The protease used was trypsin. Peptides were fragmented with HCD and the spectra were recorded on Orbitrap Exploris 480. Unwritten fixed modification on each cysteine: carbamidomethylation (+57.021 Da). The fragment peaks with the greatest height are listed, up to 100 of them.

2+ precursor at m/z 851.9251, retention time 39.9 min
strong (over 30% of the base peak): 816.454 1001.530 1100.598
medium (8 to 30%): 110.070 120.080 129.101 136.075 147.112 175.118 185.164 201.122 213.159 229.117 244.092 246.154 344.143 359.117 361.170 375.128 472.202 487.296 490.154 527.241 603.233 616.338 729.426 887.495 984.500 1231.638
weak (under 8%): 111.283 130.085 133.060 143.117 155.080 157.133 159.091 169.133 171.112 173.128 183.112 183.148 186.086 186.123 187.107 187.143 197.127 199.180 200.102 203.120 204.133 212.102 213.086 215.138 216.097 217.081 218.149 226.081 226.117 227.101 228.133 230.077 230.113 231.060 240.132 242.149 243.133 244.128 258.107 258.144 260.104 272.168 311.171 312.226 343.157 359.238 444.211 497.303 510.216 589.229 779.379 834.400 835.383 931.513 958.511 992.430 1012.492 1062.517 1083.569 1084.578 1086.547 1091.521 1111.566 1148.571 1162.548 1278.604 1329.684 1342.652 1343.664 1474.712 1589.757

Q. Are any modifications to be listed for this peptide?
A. Nope.

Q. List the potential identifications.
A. IDDQMVNASIEQIAR (prob. 99%)

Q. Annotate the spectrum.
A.
175.118 y1
186.086 int. NA
201.122 a2
215.138 int. IE-28
216.097 int. DQ-28
229.117 b2
230.113 int. EQ-28
231.060 int. DD
242.149 int. QI
243.133 int. IE
244.092 int. DQ
246.154 y2
258.107 int. EQ
260.104 int. QM
344.143 b3
359.117 int. DDQ
359.238 y3
375.128 int. DQM
472.202 b4
487.296 y4
490.154 int. DDQM
616.338 y5
729.426 y6
816.454 y7
887.495 y8
984.500 y9-17
1001.530 y9
1083.569 y10-17
1084.578 y10-17 13C
1100.598 y10
1231.638 y11
1474.712 y13
1589.757 y14

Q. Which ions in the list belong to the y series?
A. y1, y2, y3, y4, y5, y6, y7, y8, y9, y10, y11, y13 and y14.

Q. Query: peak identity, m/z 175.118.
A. m/z 175.118 is assigned as y1, that is, the last residue (R), charge 1+.

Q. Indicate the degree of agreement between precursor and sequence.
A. The m/z calculates to 851.9251, so the error is 0.0 ppm.

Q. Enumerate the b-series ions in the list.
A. b2, b3 and b4.